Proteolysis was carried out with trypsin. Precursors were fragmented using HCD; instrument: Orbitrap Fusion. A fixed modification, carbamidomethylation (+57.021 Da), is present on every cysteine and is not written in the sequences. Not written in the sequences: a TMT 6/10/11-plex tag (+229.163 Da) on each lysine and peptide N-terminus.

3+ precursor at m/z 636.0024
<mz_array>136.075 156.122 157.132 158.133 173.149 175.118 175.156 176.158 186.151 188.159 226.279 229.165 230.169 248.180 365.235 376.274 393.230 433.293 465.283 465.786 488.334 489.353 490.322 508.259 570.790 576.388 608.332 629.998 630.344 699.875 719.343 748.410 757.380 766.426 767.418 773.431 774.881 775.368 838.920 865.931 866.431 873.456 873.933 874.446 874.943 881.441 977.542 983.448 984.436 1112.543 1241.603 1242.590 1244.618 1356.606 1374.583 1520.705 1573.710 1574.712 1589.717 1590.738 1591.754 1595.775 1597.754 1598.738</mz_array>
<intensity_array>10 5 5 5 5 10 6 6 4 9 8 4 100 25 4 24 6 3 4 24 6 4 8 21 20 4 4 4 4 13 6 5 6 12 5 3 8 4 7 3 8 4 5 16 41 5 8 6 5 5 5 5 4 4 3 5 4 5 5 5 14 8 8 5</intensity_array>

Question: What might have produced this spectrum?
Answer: YDCKDEFNK
P(correct): 99%

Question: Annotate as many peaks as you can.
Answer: 136.08 imm. Y, 230.17 cleaved tag, 365.24 a1, 376.27 y1, 393.23 b1, 490.32 y2, 508.26 b2, 570.79 b5^2, 630.00 prec-H2O^3, 699.88 y7^2, 748.41 y4-H2O, 757.38 y8^2, 766.43 y4, 881.44 y5

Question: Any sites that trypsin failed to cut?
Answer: Yes, 1: after K4.